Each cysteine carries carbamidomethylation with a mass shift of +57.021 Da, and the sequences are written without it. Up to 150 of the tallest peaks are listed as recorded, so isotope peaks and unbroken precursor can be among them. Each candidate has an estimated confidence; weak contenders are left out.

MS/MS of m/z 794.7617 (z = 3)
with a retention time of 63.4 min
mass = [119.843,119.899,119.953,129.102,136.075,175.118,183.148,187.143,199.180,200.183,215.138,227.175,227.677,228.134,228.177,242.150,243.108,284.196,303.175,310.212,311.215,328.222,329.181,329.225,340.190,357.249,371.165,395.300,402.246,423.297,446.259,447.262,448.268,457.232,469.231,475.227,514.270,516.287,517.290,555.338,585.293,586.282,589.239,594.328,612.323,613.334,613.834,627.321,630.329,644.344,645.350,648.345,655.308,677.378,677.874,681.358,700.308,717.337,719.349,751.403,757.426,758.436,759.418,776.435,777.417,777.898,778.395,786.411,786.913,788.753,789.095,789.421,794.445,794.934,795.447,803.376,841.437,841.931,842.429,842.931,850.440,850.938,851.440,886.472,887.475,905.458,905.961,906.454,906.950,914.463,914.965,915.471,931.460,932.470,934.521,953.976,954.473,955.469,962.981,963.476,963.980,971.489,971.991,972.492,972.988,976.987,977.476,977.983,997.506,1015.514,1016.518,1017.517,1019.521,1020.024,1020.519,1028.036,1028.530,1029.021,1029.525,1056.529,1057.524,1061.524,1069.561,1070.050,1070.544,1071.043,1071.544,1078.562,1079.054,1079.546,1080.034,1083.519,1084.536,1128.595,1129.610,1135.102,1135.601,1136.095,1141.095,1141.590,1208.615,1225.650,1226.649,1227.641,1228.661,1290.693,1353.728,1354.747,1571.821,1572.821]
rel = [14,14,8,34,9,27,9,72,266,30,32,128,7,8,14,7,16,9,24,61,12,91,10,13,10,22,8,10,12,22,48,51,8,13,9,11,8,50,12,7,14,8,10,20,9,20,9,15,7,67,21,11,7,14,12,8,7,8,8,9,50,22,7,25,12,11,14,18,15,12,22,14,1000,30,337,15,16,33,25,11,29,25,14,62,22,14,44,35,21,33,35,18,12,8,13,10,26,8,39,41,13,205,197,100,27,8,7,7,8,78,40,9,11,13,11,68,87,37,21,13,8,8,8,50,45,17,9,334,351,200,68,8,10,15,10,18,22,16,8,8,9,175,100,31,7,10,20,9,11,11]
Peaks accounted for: y1 +R 175.118, y2 +Q 303.175, y3 +V 402.246, y4 +N 516.287, y5 +Q 644.344, y6 +L 757.426, y7 +E 886.472, y8 +E 1015.514, y9 +I 1128.595, y10 +P 1225.650, y10²⁺ 613.334, y11 +K 1353.728, y11²⁺ 677.378, y12 +W(+31.99) 1571.821, y12²⁺ 786.411, y13²⁺ +Q 850.440, y14²⁺ +Q 914.463, y15²⁺ +N 971.489, y16²⁺ +I 1028.036, y17²⁺ +T 1078.562, y18²⁺ +I 1135.102, b2 +LI 227.175, b3 +T 328.222, y5-NH3 627.321, y8-H2O 997.506, y10-NH3 1208.615, y12-NH3²⁺ 777.898, y13-H2O²⁺ 841.437, y13-NH3²⁺ 841.931, y14-H2O²⁺ 905.458, y14-NH3²⁺ 905.961, y15-NH3²⁺ 962.981, y16-NH3²⁺ 1019.521, y17-H2O²⁺ 1069.561, y17-NH3²⁺ 1070.050, b3-H2O 310.212, b4-H2O 423.297, a2 199.180, precursor-H2O³⁺ 788.753, precursor-NH3³⁺ 789.095, int IT-CO 187.143, int IT 215.138, int IN 228.134, int LQ 242.150, int NQ 243.108, int TIN 329.181, int NQQ 371.165, int PIEE 469.231, int QW(+31.99)K 475.227, int NQQW(+31.99) 589.239, a2 isotope 200.183, b2 isotope 228.177, b3-H2O isotope 311.215, b3 isotope 329.225, y4 isotope 517.290, y10²⁺ isotope 613.834, y5 isotope 645.350, y11²⁺ isotope 677.874, y6 isotope 758.436, y12-NH3²⁺ isotope 778.395, y12²⁺ isotope 786.913, y13-NH3²⁺ isotope 842.429, y13-NH3²⁺ 2nd isotope 842.931, y13²⁺ isotope 850.938, y13²⁺ 2nd isotope 851.440, y7 isotope 887.475, y14²⁺ isotope 914.965, y14²⁺ 2nd isotope 915.471, y15-NH3²⁺ isotope 963.476, y15-NH3²⁺ 2nd isotope 963.980, y15²⁺ isotope 971.991, y15²⁺ 2nd isotope 972.492, y15²⁺ 3rd isotope 972.988, y8 isotope 1016.518, y8 2nd isotope 1017.517, y16-NH3²⁺ isotope 1020.024, y16-NH3²⁺ 2nd isotope 1020.519, y16²⁺ isotope 1028.530, y17-NH3²⁺ isotope 1070.544, y17-NH3²⁺ 2nd isotope 1071.043, y17-NH3²⁺ 3rd isotope 1071.544, y17²⁺ isotope 1079.054, y18²⁺ isotope 1135.601, y18²⁺ 2nd isotope 1136.095, y10 isotope 1226.649, y12 isotope 1572.821
Best match: LITINQQW(+31.99)KPIEELQNVQR
Confidence: probable, 90%
PTMs: dioxidation on W8 | Molecular formula: C105H172N30O33 | Calculated mass: 2381.2703 Da | Precursor error: -3.0 ppm | Share of listed intensity explained: 61% | Cleavages seen: 18 of 18 | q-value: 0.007

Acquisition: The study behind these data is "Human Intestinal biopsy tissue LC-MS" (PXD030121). Sampled organism(s): Homo sapiens. Experimental condition: material: colon biopsy tissue; clinical group: severe ulcerative colitis; treatment: none (no infliximab history). Proteins were subjected to digestion with trypsin. Acquired on Orbitrap Exploris 480 with HCD.